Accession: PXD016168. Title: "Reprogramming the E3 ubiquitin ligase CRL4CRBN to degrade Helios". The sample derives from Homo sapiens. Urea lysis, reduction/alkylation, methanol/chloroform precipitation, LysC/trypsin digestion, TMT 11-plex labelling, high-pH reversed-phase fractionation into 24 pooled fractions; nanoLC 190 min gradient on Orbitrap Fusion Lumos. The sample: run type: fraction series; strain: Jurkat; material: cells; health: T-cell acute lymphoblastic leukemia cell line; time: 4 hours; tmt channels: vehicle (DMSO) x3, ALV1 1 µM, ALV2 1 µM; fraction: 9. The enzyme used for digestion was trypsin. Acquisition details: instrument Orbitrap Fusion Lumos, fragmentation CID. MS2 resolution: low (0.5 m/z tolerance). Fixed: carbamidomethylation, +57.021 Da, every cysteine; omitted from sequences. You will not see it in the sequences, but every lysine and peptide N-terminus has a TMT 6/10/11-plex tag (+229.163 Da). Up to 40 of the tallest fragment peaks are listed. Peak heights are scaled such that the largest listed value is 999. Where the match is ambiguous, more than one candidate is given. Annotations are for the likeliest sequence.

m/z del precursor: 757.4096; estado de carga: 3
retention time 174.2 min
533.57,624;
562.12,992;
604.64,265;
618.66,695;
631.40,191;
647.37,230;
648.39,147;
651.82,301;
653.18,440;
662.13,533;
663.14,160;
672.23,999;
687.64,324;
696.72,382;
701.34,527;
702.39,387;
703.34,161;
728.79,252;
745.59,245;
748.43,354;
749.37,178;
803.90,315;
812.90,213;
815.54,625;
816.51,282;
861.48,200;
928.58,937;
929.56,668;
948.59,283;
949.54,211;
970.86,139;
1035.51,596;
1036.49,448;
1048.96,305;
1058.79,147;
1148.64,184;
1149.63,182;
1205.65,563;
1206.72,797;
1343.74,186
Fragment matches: 647.37 (y5), 748.43 (y6), 861.48 (y7), 948.59 (y8), 1035.51 (y9), 1148.64 (y10), 1205.65 (y11), 672.23 (y12++), 728.79 (y13++), 631.40 (b4), 815.54 (b6), 928.58 (b7), 533.57 (b8++), 562.12 (b9++), 618.66 (b10++), 662.13 (b11++), 812.90 (b14++), 1048.96 (b18++), 749.37 (y6 iso1), 816.51 (b6 iso1), 929.56 (b7 iso1), 949.54 (y8 iso1), 1036.49 (y9 iso1)
Assignment: NSAEAIIHGLSSLTACQLR
Confidence: near certain, 99%
Error: +0.8 ppm | Source protein: Telomeric repeat-binding factor 1 (TERF1, P54274) | Position in protein: 103-121 | Species: Homo sapiens | Precursor neutral mass: 2269.207 Da | Order not shown by the fragments: N1-E4, A5-I6, A15-L18